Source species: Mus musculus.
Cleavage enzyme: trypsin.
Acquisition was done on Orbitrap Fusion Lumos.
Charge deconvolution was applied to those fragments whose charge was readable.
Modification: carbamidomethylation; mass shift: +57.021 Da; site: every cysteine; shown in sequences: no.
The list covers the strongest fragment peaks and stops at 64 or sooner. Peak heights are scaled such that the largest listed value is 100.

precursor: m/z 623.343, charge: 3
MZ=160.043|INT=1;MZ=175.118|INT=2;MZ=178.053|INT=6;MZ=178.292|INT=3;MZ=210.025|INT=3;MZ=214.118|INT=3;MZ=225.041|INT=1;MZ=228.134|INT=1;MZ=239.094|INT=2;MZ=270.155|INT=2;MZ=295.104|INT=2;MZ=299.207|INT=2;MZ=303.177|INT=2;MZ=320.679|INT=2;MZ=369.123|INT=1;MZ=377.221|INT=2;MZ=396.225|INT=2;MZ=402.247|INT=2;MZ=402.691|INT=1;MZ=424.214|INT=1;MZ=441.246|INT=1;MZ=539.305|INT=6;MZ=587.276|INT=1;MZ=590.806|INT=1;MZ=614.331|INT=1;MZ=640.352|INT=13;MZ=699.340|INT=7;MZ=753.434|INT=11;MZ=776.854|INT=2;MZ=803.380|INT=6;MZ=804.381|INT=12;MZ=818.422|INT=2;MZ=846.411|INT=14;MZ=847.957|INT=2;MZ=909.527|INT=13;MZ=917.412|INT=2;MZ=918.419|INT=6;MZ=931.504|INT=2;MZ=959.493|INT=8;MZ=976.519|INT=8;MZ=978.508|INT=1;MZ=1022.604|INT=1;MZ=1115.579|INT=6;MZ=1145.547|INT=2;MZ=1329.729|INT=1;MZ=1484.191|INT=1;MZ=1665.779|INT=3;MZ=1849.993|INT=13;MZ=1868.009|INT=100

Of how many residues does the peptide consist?
Residue count: 15.

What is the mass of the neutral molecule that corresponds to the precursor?
1867.007 Da, from (m/z − 1.00728) × 3.

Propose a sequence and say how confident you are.
ARVEENFLK(+27.99)LTHVQR (confidence 0.90)

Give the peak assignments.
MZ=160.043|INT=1 [?];MZ=175.118|INT=2 [y1];MZ=178.053|INT=6 [?];MZ=178.292|INT=3 [?];MZ=210.025|INT=3 [?];MZ=214.118|INT=3 [?];MZ=225.041|INT=1 [?];MZ=228.134|INT=1 [?];MZ=239.094|INT=2 [?];MZ=270.155|INT=2 [y4++];MZ=295.104|INT=2 [?];MZ=299.207|INT=2 [?];MZ=303.177|INT=2 [y2];MZ=320.679|INT=2 [y5++];MZ=369.123|INT=1 [?];MZ=377.221|INT=2 [y6++];MZ=396.225|INT=2 [?];MZ=402.247|INT=2 [y3];MZ=402.691|INT=1 [?];MZ=424.214|INT=1 [?];MZ=441.246|INT=1 [?];MZ=539.305|INT=6 [y4];MZ=587.276|INT=1 [?];MZ=590.806|INT=1 [?];MZ=614.331|INT=1 [?];MZ=640.352|INT=13 [y5];MZ=699.340|INT=7 [b6];MZ=753.434|INT=11 [y6];MZ=776.854|INT=2 [?];MZ=803.380|INT=6 [?];MZ=804.381|INT=12 [?];MZ=818.422|INT=2 [?];MZ=846.411|INT=14 [b7];MZ=847.957|INT=2 [?];MZ=909.527|INT=13 [y7];MZ=917.412|INT=2 [?];MZ=918.419|INT=6 [?];MZ=931.504|INT=2 [a8];MZ=959.493|INT=8 [b8];MZ=976.519|INT=8 [?];MZ=978.508|INT=1 [?];MZ=1022.604|INT=1 [y8];MZ=1115.579|INT=6 [b9];MZ=1145.547|INT=2 [?];MZ=1329.729|INT=1 [?];MZ=1484.191|INT=1 [?];MZ=1665.779|INT=3 [?];MZ=1849.993|INT=13 [?];MZ=1868.009|INT=100 [p]

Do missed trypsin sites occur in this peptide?
The missed-cleavage count is 1, with no cut after R2.

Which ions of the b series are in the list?
b6, b7, b8 and b9.